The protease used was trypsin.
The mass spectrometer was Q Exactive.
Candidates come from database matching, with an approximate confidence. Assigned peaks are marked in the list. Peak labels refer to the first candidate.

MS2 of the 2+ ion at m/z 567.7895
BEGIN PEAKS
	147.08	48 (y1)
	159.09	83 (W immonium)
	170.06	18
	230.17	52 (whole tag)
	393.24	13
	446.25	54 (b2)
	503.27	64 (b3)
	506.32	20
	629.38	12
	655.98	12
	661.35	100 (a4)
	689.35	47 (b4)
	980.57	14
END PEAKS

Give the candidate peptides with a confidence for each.
1) (+229.16)-TDGWIWQ - 90%

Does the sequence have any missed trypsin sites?
None were missed.

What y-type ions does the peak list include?
y1.